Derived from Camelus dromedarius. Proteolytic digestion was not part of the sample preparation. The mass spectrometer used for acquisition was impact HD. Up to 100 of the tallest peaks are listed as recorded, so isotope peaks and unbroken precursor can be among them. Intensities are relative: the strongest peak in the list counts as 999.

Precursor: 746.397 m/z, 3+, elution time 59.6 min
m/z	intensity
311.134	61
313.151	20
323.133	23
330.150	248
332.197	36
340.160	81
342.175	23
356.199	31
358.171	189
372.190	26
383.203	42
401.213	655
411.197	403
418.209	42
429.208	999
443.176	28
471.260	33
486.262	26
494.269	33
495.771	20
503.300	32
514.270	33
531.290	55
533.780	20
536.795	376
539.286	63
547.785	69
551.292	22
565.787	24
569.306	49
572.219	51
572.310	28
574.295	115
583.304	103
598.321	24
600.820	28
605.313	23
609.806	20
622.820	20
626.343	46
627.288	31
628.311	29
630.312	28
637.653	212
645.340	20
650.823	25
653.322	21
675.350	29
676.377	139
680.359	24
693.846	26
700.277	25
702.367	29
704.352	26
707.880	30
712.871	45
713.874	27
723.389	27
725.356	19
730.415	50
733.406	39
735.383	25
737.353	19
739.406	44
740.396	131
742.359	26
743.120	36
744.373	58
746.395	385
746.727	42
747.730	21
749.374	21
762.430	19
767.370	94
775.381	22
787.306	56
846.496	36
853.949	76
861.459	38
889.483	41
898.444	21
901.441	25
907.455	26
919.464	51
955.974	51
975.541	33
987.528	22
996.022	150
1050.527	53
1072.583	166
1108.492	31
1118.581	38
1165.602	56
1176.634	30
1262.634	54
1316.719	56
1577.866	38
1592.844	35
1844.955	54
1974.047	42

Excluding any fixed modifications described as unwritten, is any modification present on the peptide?
Modifications to report: none.

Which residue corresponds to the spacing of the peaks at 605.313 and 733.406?
The gap comes to 128.093. The residue that fits is lysine (K), residue mass 128.095.

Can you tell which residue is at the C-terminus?
Leucine or isoleucine (L/I).

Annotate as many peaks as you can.
ion	m/z
y6	605.313
y7 +K	733.406
y8 +L	846.496
y9 +E	975.541
y10 +P	1072.583
y10(2+)	536.795
y11(2+) +A	572.310
y14(2+) +SKS	723.389
y15 +F	1592.844
y16(2+) +N	853.949
b4	418.209
b5 +L	531.290
b6 +N	645.340
b10(2+)	547.785
b11 +A	1165.602
b11(2+)	583.304
b12 +P	1262.634
b19(2+)	996.022
y5-H2O	486.262
b5-NH3	514.270
b6-NH3	628.311
b7-NH3	775.381
b11-H2O(2+)	574.295
b12-H2O(2+)	622.820
b14-NH3(2+)	744.373
b19-NH3	1974.047
b19-NH3(2+)	987.528
p-H2O(3+)	740.396
p(3+)	746.395
internal-NLN	342.175
p(3+) isotope	746.727

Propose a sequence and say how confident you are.
FVGNLNFSKSAPELKTGISDL (99%)

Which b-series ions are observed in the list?
b4, b5, b6, b10, b11, b12 and b19.